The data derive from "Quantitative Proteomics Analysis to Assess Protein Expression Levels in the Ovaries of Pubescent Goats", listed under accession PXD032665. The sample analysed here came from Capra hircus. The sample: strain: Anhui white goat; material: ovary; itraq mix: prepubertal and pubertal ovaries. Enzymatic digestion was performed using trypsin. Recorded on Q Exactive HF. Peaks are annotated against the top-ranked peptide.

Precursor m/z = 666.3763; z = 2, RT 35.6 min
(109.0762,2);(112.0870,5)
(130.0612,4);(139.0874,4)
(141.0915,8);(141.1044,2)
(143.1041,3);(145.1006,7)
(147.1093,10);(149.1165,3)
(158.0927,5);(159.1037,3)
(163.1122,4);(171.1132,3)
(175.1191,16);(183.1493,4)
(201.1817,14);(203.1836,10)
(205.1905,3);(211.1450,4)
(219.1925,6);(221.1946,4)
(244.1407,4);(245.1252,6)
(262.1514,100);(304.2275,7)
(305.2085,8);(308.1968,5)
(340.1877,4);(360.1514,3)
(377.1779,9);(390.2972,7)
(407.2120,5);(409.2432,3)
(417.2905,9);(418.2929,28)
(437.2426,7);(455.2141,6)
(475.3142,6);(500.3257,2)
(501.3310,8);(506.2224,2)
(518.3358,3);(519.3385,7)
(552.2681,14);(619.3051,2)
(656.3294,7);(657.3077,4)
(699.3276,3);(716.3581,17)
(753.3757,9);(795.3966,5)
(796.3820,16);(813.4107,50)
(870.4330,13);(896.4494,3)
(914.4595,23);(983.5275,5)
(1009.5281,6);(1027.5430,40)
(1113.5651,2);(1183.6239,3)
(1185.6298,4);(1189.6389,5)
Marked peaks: 175.1191 y1, 262.1514 y2, 377.1779 y3, 506.2224 y4, 619.3051 y5, 716.3581 y6, 813.4107 y7, 407.2120 y7²⁺, 914.4595 y8, 418.2929 b1, 158.0927 y1-NH3, 244.1407 y2-H2O, 245.1252 y2-NH3, 360.1514 y3-NH3, 699.3276 y6-NH3, 795.3966 y7-H2O, 796.3820 y7-NH3, 896.4494 y8-H2O, 501.3310 b2-H2O, 183.1493 internal PL-CO, 211.1450 internal PL, 308.1968 internal PPL, 340.1877 internal PLE, 409.2432 internal TPPL, 437.2426 internal PPLE, 455.2141 internal PLED, 552.2681 internal PPLED, 112.0870 immonium R-NH3
Suggested sequence: (itraq8)-LTPPLEDSR
Conf.: secure
Alternative assignments: -
Formula: C51[13C]7H98N15[15N]O19
Error: -1.4 ppm
Intensity explained: 60%
Backbone bonds with an ion: 8 of 8
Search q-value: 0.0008
Measured neutral mass: 1330.738 Da